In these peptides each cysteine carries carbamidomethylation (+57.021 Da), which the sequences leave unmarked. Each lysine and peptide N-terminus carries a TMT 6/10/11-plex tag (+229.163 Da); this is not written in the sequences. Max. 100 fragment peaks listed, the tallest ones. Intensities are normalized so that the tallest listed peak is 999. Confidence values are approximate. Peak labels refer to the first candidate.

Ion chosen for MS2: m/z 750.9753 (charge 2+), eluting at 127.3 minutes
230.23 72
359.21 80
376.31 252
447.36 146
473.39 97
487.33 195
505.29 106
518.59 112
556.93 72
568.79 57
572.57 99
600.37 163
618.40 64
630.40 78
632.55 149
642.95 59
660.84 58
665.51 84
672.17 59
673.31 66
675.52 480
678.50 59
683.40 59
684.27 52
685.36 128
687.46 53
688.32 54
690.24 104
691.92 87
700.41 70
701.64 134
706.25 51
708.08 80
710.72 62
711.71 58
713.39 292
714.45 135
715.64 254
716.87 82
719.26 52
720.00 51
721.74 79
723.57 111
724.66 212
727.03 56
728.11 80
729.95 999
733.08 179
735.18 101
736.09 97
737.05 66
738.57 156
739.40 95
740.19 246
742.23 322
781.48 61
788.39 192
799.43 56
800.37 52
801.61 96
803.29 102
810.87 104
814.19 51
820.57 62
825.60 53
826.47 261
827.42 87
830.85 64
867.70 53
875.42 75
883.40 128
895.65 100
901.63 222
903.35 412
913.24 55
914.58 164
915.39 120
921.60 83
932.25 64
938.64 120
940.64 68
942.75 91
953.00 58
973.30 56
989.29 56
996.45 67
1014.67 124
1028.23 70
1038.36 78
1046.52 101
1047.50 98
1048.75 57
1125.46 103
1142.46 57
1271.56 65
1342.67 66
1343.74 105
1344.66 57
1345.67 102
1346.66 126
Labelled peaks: 376.31 y1 +K | 505.29 y2 +E | 618.40 y3 +L | 675.52 y4 +G | 788.39 y5 +I | 901.63 y6 +L | 1014.67 y7 +I | 487.33 b2 +EQ | 600.37 b3 +I | 713.39 b4 +L | 826.47 b5 +I | 883.40 b6 +G | 742.23 p-H2O^2 | 714.45 b4 M+1 | 827.42 b5 M+1
Peptide: EQILIGLEK [high]
PTMs: only the fixed ones
Formula: C63[13C]8H123N13[15N]2O19
Calculated monoisotopic mass: 1499.9329 Da
Precursor mass error: +2.1 ppm
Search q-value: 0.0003
Organism: Homo sapiens

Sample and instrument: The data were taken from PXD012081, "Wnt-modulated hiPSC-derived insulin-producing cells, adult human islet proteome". The biological material was derived from Homo sapiens. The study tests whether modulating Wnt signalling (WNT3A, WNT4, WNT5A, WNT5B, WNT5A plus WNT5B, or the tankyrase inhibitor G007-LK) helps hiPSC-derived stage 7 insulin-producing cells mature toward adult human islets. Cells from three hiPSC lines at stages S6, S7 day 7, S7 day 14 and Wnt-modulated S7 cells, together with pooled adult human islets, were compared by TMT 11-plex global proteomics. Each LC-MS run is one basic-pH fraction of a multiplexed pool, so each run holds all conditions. Sample details: run type: fraction series; material: hiPSC-derived pancreatic endocrine cells and adult pancreatic islets (mixed in TMT pool); extract: basic pH reversed-phase peptide fraction. The sample was digested using trypsin. Instrument: Orbitrap Fusion; fragmentation: CID. Fragment masses are of low resolution, good to about 0.5 m/z.